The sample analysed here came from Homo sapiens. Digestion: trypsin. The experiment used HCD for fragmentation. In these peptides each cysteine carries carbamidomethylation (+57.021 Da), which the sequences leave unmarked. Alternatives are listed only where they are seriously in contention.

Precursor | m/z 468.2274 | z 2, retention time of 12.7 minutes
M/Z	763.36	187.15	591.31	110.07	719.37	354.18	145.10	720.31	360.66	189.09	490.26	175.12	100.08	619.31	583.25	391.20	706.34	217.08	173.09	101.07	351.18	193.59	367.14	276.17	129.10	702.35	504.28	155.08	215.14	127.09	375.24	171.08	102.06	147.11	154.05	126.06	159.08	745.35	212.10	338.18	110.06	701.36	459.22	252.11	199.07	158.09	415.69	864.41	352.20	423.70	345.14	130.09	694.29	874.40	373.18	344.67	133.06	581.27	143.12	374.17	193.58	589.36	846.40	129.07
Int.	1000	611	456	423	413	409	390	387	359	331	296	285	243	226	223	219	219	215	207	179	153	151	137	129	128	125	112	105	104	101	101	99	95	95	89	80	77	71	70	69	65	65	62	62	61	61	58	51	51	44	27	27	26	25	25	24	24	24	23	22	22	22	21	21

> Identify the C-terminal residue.
That is arginine (R).

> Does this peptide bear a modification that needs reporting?
Yes. To report: deamidation on Q8.

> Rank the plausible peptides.
* ATGSEVSQ(deam)R | 99%

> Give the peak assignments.
Imm-E 102.06, a2 145.10, b2-H2O 155.08, y1-NH3 158.09, b2 173.09, y1 175.12, b3-H2O 212.10, y6-H2O^2+ 344.67, y3-NH3 374.17, y3 391.20, y8-H2O^2+ 423.70, precursor-H2O^2+ 459.22, y4 490.26, y5 619.31, y6 706.34, y7-H2O 745.35, y7 763.36, y8-H2O 846.40, y8 864.41

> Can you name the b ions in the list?
b2.